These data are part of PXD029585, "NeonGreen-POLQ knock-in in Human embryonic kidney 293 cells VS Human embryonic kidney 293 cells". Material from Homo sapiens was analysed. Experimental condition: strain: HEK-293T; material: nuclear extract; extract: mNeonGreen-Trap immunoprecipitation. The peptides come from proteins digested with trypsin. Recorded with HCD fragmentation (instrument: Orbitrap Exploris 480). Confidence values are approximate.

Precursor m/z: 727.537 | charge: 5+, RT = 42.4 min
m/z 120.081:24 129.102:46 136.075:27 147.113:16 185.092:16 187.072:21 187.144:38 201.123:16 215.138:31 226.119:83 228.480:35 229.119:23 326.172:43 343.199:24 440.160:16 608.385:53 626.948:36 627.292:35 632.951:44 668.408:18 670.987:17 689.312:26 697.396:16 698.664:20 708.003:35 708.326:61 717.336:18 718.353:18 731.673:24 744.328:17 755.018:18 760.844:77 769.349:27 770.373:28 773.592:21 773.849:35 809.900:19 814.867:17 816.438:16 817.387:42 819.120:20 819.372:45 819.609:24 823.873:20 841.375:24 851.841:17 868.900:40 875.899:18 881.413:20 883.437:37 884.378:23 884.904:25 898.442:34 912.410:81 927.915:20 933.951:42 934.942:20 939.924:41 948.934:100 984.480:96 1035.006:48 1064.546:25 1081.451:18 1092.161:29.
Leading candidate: RLLGPAPEDDGGHNDHSQPQASQDQDSHTLSPQV (confidence 0.90)
PTMs: none
Molecular formula: C149H229N49O58
Intensity explained: 29%
Cleavages seen: 9 of 33
Protein match: Zinc finger protein 592 (ZNF592, Q92610)
Residues: 1234-1267
Taxon: Homo sapiens
Residues whose order the peaks leave open: R1-A6, P7-D10, H13-H16, P19-Q20, S22-S31, P32-V34
Annotation: 343.199 -> y3, 819.372 -> y22 3+, 608.385 -> b6, 1064.546 -> b10, 841.375 -> b16 2+, 884.904 -> b17 2+, 948.934 -> b18 2+, 632.951 -> b18 3+, 708.003 -> b20 3+, 731.673 -> b21 3+, 229.119 -> y2-NH3, 326.172 -> y3-NH3, 875.899 -> b17-H2O 2+, 939.924 -> b18-H2O 2+, 226.119 -> int(GPA)